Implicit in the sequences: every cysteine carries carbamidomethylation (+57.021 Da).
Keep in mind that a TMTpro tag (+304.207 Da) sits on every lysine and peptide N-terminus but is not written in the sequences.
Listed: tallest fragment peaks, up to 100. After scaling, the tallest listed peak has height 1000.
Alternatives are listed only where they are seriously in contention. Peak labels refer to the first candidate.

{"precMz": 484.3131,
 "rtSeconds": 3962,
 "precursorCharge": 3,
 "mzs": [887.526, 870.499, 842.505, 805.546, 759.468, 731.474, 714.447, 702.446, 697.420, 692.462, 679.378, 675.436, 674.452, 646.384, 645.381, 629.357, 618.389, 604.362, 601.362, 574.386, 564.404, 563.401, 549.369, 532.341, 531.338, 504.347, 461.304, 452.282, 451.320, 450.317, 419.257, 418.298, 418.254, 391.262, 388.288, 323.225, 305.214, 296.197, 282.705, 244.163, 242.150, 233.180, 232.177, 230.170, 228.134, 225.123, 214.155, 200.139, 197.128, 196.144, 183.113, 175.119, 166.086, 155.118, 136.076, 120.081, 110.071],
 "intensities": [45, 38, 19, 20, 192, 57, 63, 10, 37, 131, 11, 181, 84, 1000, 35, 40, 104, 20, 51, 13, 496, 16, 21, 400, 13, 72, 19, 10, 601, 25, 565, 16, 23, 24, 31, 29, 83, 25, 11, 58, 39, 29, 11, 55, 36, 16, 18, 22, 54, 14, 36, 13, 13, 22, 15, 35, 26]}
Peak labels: 451.320 y1, 564.404 y2, 282.705 y2^2+, 692.462 y3, 805.546 y4, 419.257 b1, 532.341 b2, 646.384 b3, 759.468 b4, 887.526 b5, 674.452 y3-18, 675.436 y3-17, 629.357 b3-17, 870.499 b5-17, 391.262 a1, 504.347 a2, 618.389 a3, 731.474 a4, 200.139 internal-LN-28, 214.155 internal-IQ-28, 228.134 internal-LN, 242.150 internal-IQ, 305.214 whole tag
Likeliest peptide: NLNIQLK
Certainty: high
Modified residues: only the fixed ones
Molecular formula: C53[13C]14H117N13[15N]4O17
Calculated mass: 1449.9164 Da
Precursor error: +0.7 ppm
Intensity explained: 83%
Cleavages seen: 6 of 6
Organism: Rattus norvegicus
Order not fixed by the main ion series: none

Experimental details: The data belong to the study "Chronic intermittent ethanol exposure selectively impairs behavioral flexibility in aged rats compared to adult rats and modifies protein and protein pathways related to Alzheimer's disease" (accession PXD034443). The sample was obtained from Rattus norvegicus. The sample: material: hippocampus; time: young adult (8 weeks old at start); tmt mix: ethanol gavage and water gavage rats; fraction: 16. The protease used was trypsin. Data were collected on Q Exactive HF.